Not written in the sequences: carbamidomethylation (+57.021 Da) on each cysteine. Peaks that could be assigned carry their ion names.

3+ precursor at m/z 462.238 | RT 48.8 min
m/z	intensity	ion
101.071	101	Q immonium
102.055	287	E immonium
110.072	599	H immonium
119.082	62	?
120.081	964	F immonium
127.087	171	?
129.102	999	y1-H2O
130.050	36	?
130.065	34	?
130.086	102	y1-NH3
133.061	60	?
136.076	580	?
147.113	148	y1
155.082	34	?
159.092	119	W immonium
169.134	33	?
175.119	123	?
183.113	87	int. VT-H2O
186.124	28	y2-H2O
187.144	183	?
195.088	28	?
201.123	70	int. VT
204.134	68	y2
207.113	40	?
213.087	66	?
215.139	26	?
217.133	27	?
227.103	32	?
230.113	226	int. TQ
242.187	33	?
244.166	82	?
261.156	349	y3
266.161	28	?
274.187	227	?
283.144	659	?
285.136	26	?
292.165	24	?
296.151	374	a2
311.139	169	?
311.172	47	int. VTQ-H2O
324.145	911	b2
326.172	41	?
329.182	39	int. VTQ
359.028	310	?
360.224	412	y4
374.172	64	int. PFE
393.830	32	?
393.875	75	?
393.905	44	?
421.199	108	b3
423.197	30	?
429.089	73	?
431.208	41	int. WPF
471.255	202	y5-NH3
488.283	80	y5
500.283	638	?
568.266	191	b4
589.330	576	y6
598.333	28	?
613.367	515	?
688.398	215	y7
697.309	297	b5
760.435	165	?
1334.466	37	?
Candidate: HWPFEVTQVGGK
Probability correct: 0.99
Backbone bonds with an ion: 10 of 11 | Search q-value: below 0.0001 | Order not shown by the fragments: H1-W2

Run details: This sample is of Schistosoma mansoni origin. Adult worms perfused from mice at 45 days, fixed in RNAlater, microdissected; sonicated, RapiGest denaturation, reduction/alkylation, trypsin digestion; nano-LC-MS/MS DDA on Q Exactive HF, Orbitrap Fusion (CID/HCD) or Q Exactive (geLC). Digest: trypsin.